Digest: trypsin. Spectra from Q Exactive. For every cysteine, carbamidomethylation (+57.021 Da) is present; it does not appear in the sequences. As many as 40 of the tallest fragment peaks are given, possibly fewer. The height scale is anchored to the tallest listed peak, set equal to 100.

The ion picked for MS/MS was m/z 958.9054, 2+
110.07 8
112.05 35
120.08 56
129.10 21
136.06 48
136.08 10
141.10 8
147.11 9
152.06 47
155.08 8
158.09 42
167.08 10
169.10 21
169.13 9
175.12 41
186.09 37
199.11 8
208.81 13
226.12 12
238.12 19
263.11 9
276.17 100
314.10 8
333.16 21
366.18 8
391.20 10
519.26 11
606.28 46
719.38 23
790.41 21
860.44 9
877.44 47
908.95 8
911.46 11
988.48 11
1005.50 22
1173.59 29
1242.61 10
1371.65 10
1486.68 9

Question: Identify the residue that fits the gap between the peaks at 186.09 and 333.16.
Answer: The distance between the peaks is 147.07, which fits the residue mass of phenylalanine (F), 147.07.

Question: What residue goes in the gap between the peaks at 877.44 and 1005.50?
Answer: Here the gap is 128.06, a match for glutamine (Q) with its residue mass of 128.06.

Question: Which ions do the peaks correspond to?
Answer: 175.12: y(1); 276.17: y(2); 391.20: y(3); 519.26: y(4); 606.28: y(5); 719.38: y(6); 790.41: y(7); 877.44: y(8); 1005.50: y(9); 1173.59: y(11); 186.09: b(2); 333.16: b(3); 988.48: y(9)-NH3; 1242.61: y(12)-H3PO4; 1371.65: y(13)-H3PO4; 1486.68: y(14)-H3PO4; 158.09: a(2); 141.10: int. PA-CO; 169.10: int. PA; 263.11: int. FD; 120.08: imm(F)

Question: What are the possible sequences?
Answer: NAFDES[+79.9663]PAQSALSQDTR (confident)

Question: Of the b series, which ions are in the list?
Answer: b2 and b3.

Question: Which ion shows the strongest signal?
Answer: The peak at m/z 276.17 is the ion y(2), which here means the last 2 residues (TR), charge 1+.

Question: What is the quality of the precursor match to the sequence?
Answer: Theory gives m/z 958.9047; the error is then +0.7 ppm.